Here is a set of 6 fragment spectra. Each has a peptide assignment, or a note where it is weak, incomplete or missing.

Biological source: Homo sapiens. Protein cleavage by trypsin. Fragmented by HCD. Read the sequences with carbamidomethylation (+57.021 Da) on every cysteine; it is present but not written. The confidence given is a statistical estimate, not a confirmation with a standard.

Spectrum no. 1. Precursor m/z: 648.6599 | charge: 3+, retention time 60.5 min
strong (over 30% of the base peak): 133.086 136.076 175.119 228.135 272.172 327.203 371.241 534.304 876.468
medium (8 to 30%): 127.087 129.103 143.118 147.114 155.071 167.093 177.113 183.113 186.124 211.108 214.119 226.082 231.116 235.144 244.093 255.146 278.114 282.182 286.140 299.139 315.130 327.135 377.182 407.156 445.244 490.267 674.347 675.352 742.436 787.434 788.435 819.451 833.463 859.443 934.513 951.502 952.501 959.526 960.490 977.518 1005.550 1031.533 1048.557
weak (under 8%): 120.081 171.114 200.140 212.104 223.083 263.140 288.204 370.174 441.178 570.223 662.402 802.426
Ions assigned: 175.119: y1, 272.172: y2, 371.241: y3, 186.124: y3++, 534.304: y4, 819.451: y6, 876.468: y7, 977.518: y8, 1048.557: y9, 228.135: b2, 327.203: b3, 490.267: b4, 255.146: y2-NH3, 802.426: y6-NH3, 859.443: y7-NH3, 960.490: y8-NH3, 1031.533: y9-NH3, 211.108: b2-NH3, 200.140: a2, 214.119: int(NV), 226.082: int(NE-H2O), 235.144: int(VY-CO), 244.093: int(NE), 263.140: int(VY), 278.114: int(YN), 299.139: int(YY-CO), 315.130: int(NEA), 327.135: int(YY), 377.182: int(NVY), 407.156: int(YNE), 441.178: int(YYN), 570.223: int(YYNE), 136.076: immonium Y
ID: INVYYNEATGNK[Carbamyl]YVPR
Conf.: 99%
Next best: n/a
Formula: C87H130N24O27
Explained intensity: 68%

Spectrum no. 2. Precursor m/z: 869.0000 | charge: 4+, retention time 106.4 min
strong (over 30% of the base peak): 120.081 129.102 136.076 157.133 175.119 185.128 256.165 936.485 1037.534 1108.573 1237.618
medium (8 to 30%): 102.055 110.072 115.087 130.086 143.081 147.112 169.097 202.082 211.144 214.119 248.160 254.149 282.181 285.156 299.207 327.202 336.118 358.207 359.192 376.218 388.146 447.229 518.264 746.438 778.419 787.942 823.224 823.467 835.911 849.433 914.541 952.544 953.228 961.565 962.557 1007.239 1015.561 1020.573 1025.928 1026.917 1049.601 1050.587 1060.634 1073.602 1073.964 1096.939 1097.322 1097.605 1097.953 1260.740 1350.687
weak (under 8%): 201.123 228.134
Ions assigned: 147.112: y1, 248.160: y2, 376.218: y3, 746.438: y7, 961.565: y9, 1060.634: y10, 1260.740: y12, 1025.928: y28+++, 1049.601: y29+++, 185.128: b2, 256.165: b3, 327.202: b4, 129.102: y1-H2O, 130.086: y1-NH3, 358.207: y3-H2O, 359.192: y3-NH3, 157.133: a2, 299.207: a4, 115.087: int(AA-CO), 143.081: int(AA), 201.123: int(SL), 202.082: int(NS), 214.119: int(AAA), 228.134: int(VQ), 336.118: int(GYD), 102.055: immonium E, 136.076: immonium Y
ID: ALAAAGYDVEKNNSRIKLGLKSLVSKGTLVQTK
Conf.: 45%
Next best: ALAAAGYDVEKNNSRIKLGIKSLVSKGTLVQTK (confidence 45%)
The sequence fits with Ile and with Leu.

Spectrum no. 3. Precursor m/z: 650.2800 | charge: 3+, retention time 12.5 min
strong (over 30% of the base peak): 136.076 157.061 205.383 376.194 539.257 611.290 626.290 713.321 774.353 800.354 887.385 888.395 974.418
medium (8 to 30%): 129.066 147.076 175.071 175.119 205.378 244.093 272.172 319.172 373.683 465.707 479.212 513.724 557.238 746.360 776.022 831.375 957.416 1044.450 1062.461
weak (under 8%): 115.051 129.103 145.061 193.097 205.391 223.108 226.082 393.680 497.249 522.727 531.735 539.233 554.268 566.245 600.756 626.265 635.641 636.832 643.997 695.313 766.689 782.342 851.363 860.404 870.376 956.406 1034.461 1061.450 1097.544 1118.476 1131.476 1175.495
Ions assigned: 175.119: y1, 319.172: y3, 376.194: y4, 539.257: y5, 626.290: y6, 713.321: y7, 800.354: y8, 887.385: y9, 974.418: y10, 1061.450: y11, 1118.476: y12, 1175.495: y13, 497.249: b4, 554.268: b5, 611.290: b6, 774.353: b7, 831.375: b8, 888.395: b9, 1062.461: b11, 531.735: b11++, 695.313: y7-H2O, 782.342: y8-H2O, 956.406: y10-H2O, 957.416: b10-H2O, 479.212: b10-H2O++, 1044.450: b11-H2O, 522.727: b11-H2O++, 1131.476: b12-H2O, 566.245: b12-H2O++, 746.360: a7, 860.404: a9, 1034.461: a11, 115.051: int(GG), 145.061: int(GS), 147.076: int(SS-CO), 157.061: int(SS-H2O), 175.071: int(SS), 244.093: int(N[Deamidated]Q), 136.076: immonium Y
ID: PRN[Deamidated]QGGYGGSSSSSSYGSGR
Conf.: 45%
Next best: PRNQ[Deamidated]GGYGGSSSSSSYGSGR (confidence 45%)
These differ only in where the modification sits.

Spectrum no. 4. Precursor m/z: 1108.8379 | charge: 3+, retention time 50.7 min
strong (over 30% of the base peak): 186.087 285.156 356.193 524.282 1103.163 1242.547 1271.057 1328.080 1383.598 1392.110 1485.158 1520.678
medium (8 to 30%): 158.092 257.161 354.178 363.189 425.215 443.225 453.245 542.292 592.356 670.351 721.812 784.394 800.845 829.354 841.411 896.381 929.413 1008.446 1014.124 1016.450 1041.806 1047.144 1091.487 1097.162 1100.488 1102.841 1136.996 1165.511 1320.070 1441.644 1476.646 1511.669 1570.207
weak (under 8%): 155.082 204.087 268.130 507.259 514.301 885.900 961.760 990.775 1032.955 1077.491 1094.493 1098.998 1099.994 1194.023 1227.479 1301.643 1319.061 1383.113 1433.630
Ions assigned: 363.189: y3, 896.381: y8, 1227.479: y11, 721.812: y13++, 800.845: y15++, 829.354: y16++, 885.900: y17++, 929.413: y18++, 1016.450: y20++, 1136.996: y23++, 1165.511: y24++, 1194.023: y25++, 1242.547: y26++, 1271.057: y27++, 1328.080: y28++, 1392.110: y29++, 1441.644: y30++, 1485.158: y31++, 1520.678: y32++, 1014.124: y32+++, 1570.207: y33++, 1047.144: y33+++, 186.087: b2, 285.156: b3, 356.193: b4, 443.225: b5, 542.292: b6, 670.351: b7, 784.394: b8, 841.411: b9, 1383.113: y29-H2O++, 1383.598: y29-NH3++, 1476.646: y31-NH3++, 1511.669: y32-H2O++, 268.130: b3-NH3, 425.215: b5-H2O, 524.282: b6-H2O, 158.092: a2, 257.161: a3, 514.301: a6, 1102.841: prec-H2O+++, 1103.163: prec-NH3+++, 155.082: int(GP)
ID: NAVASVQNGPGGGPSSSSIGSASKSDESSTEETDK
Conf.: 99%
Next best: n/a
Formula: C131H214N40O61
Explained intensity: 86%

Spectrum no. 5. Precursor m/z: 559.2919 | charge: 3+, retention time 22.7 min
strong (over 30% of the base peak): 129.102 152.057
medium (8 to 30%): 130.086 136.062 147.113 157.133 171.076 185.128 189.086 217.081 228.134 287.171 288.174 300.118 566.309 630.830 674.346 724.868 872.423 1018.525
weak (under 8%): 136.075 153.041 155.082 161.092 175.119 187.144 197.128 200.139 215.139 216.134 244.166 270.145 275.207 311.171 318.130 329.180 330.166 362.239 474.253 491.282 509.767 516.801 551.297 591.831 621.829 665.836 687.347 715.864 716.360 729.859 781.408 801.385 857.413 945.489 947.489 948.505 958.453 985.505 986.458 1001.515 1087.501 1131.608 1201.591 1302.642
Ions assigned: 147.113: y1, 275.207: y2, 362.239: y3, 491.282: y4, 947.489: y8, 474.253: y8++, 1018.525: y9, 509.767: y9++, 1131.608: y10, 566.309: y10++, 630.830: y11++, 674.346: y12++, 724.868: y13++, 781.408: y14++, 228.134: b2, 329.180: b3, 129.102: y1-H2O, 130.086: y1-NH3, 621.829: y11-H2O++, 665.836: y12-NH3++, 715.864: y13-H2O++, 716.360: y13-NH3++, 311.171: b3-H2O, 200.139: a2, 300.118: int(TSE-H2O), 318.130: int(TSE), 330.166: int(SEL)
ID: [Carbamyl]-ALTSELANARDESKK
Conf.: 99%
Next best: n/a
Formula: C68H118N22O27
Explained intensity: 47%

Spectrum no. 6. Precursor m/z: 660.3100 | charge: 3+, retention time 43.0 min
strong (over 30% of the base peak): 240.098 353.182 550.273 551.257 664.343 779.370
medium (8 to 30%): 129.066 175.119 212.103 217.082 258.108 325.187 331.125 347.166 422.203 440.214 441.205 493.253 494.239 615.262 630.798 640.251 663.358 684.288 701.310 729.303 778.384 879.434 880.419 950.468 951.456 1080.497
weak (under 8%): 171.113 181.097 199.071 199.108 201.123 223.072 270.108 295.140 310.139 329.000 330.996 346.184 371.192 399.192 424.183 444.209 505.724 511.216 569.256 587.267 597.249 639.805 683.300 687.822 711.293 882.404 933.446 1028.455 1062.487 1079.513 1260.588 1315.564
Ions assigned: 175.119: y1, 347.166: y3, 494.239: y4, 551.257: y5, 664.343: y6, 779.370: y7, 880.419: y8, 951.456: y9, 1080.497: y10, 639.805: y12++, 258.108: b2, 371.192: b3, 587.267: b5, 701.310: b6, 1028.455: b9, 1315.564: b12, 933.446: y9-H2O, 1062.487: y10-H2O, 1260.588: y12-H2O, 630.798: y12-H2O++, 687.822: y13-H2O++, 240.098: b2-H2O, 353.182: b3-H2O, 440.214: b4-H2O, 569.256: b5-H2O, 683.300: b6-H2O, 684.288: b6-NH3, 171.113: int(IG), 181.097: int(PT-H2O), 199.071: int(SE-H2O), 199.108: int(PT), 201.123: int(IS), 212.103: int(NP), 217.082: int(SE), 331.125: int(SEN), 444.209: int(ISEN), 615.262: int(PTEATD)
ID: EQISENPTEATDIGFGN[Deamidated]R
Conf.: 90%
Next best: n/a
Formula: C82H127N23O34
Explained intensity: 69%